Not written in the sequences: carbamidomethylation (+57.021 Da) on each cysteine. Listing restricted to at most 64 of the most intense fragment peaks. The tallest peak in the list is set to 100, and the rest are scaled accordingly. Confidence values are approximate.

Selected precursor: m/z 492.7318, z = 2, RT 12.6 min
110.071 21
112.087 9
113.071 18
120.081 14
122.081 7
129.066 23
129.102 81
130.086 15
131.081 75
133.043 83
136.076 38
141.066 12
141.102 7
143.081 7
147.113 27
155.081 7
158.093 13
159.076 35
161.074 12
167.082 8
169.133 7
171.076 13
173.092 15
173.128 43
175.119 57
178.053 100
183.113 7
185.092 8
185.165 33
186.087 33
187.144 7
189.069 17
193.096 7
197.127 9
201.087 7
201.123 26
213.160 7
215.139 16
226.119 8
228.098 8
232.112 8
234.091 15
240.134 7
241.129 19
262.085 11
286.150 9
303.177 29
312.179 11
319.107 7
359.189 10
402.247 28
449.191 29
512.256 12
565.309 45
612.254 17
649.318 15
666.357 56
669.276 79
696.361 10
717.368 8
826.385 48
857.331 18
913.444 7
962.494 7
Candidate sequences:
1. SACTYVGAR (prob. 99%)
Elemental formula: C40H65N13O14S
Monoisotopic mass: 983.4495 Da
Mass error: -0.4 ppm
Intensity explained: 38%
Measured neutral mass: 983.449 Da
Residues whose order the peaks leave open: S1-A2, G7-A8
Annotated peaks:
110.071 21 unassigned
112.087 9 imm(R-NH3)
113.071 18 unassigned
120.081 14 unassigned
122.081 7 unassigned
129.066 23 unassigned
129.102 81 unassigned
130.086 15 unassigned
131.081 75 a_2
133.043 83 imm(C(cam))
136.076 38 imm(Y)
141.066 12 b_2-H2O
141.102 7 unassigned
143.081 7 unassigned
147.113 27 unassigned
155.081 7 unassigned
158.093 13 y_1-NH3
159.076 35 b_2
161.074 12 unassigned
167.082 8 unassigned
169.133 7 unassigned
171.076 13 unassigned
173.092 15 unassigned
173.128 43 unassigned
175.119 57 y_1
178.053 100 unassigned
183.113 7 unassigned
185.092 8 unassigned
185.165 33 unassigned
186.087 33 unassigned
187.144 7 unassigned
189.069 17 unassigned
193.096 7 unassigned
197.127 9 unassigned
201.087 7 unassigned
201.123 26 unassigned
213.160 7 unassigned
215.139 16 unassigned
226.119 8 unassigned
228.098 8 unassigned
232.112 8 unassigned
234.091 15 unassigned
240.134 7 unassigned
241.129 19 unassigned
262.085 11 unassigned
286.150 9 y_3-NH3
303.177 29 y_3
312.179 11 unassigned
319.107 7 b_3
359.189 10 unassigned
402.247 28 y_4
449.191 29 unassigned
512.256 12 unassigned
565.309 45 y_5
612.254 17 unassigned
649.318 15 unassigned
666.357 56 y_6
669.276 79 unassigned
696.361 10 unassigned
717.368 8 unassigned
826.385 48 y_7
857.331 18 unassigned
913.444 7 unassigned
962.494 7 unassigned

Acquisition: Sample conditions: organism: human gut metagenome; material: feces (ex vivo cultured gut microbiota). The enzyme used for digestion was trypsin. Instrument and fragmentation method: Orbitrap Exploris 480, HCD.